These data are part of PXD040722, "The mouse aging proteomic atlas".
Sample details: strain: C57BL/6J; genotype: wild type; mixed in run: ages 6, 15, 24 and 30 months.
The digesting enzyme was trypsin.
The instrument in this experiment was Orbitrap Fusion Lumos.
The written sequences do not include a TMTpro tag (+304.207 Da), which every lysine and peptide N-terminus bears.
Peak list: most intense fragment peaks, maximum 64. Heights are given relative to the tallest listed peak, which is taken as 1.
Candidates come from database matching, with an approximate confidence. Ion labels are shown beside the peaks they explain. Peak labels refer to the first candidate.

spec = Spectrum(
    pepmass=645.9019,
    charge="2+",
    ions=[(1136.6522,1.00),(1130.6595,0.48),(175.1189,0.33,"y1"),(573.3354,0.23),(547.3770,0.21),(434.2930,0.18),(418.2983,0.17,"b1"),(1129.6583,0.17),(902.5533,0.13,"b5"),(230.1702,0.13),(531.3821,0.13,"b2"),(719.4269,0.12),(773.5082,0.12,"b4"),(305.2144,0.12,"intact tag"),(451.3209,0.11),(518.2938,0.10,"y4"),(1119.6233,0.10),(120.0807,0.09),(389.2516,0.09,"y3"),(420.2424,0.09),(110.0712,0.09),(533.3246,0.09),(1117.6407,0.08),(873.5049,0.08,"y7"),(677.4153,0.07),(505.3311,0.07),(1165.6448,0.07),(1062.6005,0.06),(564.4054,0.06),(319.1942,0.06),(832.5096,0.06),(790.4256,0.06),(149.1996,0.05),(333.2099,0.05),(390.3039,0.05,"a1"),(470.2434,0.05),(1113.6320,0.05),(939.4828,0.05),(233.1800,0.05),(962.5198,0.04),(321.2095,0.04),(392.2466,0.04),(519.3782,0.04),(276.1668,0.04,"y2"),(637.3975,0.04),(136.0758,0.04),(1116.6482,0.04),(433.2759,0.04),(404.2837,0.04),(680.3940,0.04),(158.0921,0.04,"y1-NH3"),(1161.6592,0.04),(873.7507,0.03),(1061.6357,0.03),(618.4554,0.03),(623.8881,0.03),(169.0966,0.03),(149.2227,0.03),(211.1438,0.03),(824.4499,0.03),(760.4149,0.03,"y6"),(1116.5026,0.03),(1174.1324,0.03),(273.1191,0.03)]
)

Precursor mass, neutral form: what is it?
Applying (m/z − 1.00728) × 2 yields 1289.789 Da.

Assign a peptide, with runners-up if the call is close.
LILEEITR
ID confidence: 98%
Next best: none found

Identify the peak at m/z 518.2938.
The ion y4 accounts for m/z 518.2938: the last 4 residues (EITR), charge 1+.